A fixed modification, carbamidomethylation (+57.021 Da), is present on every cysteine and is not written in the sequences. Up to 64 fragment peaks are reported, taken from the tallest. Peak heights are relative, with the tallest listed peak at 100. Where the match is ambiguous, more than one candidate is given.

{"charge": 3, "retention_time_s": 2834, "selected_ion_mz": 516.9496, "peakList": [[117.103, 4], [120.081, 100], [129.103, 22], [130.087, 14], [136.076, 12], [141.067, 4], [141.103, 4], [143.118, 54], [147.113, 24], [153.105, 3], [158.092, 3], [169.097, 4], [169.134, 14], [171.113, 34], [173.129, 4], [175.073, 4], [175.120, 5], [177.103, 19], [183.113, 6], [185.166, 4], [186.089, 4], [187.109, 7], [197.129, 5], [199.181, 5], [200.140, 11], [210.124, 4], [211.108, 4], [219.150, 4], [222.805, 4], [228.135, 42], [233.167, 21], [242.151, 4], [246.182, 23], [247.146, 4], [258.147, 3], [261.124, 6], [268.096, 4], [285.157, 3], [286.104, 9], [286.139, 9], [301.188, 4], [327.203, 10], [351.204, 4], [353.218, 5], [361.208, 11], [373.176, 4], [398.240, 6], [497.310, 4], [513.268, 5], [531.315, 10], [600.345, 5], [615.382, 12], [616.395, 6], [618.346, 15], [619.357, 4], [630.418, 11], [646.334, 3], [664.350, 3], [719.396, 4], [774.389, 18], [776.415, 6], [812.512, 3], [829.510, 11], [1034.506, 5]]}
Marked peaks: [(147.113, "y1 +K"), (246.182, "y2 +V"), (361.208, "y3 +D"), (531.315, "y5 +GI"), (618.346, "y6 +S"), (719.396, "y7 +T"), (776.415, "y8 +G"), (171.113, "b2 +AV"), (398.240, "b4 +VQ"), (497.310, "b5 +V"), (129.103, "y1-H2O"), (130.087, "y1-NH3"), (153.105, "b2-H2O"), (143.118, "a2"), (200.140, "VQ-CO internal"), (219.150, "VF-CO internal"), (228.135, "VQ internal"), (247.146, "VF internal"), (258.147, "SGI internal"), (286.139, "GID internal"), (327.203, "VVQ internal"), (373.176, "SGID internal"), (120.081, "imm(F)")]
Peptide: AVVQVFEGTSGIDVK (confidence 99%)
PTMs: none
Elemental formula: C69H113N17O23
Calculated monoisotopic mass: 1547.8195 Da
Bonds covered: 10 of 14
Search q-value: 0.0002
Organism: Sordaria macrospora
Observed mass: 1547.827 Da

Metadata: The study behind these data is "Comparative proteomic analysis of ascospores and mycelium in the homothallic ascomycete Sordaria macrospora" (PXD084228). Sample from Sordaria macrospora. Sample conditions: genotype: wild type; medium: SWG medium. Enzymatic digestion was performed using trypsin. Spectra from Q Exactive HF, fragmentation method HCD.